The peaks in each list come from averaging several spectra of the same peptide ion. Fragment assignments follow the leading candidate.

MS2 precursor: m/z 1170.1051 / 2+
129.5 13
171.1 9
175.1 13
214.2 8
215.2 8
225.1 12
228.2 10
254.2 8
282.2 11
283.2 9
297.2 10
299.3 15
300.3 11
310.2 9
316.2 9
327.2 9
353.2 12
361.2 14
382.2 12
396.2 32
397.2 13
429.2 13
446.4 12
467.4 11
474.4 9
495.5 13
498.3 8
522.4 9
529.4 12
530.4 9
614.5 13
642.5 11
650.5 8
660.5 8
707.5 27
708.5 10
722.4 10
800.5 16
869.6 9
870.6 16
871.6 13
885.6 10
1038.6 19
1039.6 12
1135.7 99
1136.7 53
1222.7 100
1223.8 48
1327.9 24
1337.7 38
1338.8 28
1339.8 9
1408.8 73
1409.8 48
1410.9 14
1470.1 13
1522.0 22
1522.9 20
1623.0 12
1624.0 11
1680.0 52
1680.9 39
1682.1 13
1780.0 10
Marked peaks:
- y1, 175.1
- y4, 522.4
- y6, 650.5
- y7, 707.5
- y8, 870.6
- y10, 1038.6
- y11, 1135.7
- y12, 1222.7
- y13, 1337.7
- y14, 1408.8
- y15, 1522.0
- y16, 1623.0
- y17, 1680.0
- b2, 171.1
- b3, 228.2
- b4, 327.2
- b5, 474.4
- b7, 660.5
- b7-H2O, 642.5
- b9-H2O, 800.5
- a4, 299.3
- a5, 446.4
- y7 isotope, 708.5
- y10 isotope, 1039.6
- y11 isotope, 1136.7
- y12 isotope, 1223.8
- y13 isotope, 1338.8
- y14 isotope, 1409.8
- y15 isotope, 1522.9
- y16 isotope, 1624.0
- y17 isotope, 1680.9
Proposed sequence: IGGVFSVGTIADSPPAYGGAAYLR, confident
PTMs: none
Chemical formula: C107H163N27O32
Theoretical neutral mass: 2338.1957 Da
Bonds covered: 17 of 23
Order not shown by the fragments: I1-G2, S6-V7, P15-A16, G19-A20, A21-L23

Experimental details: The sample was sourced from Zea mays. Dissociation method: HCD. The fragment scans are low resolution (about ±0.5 m/z).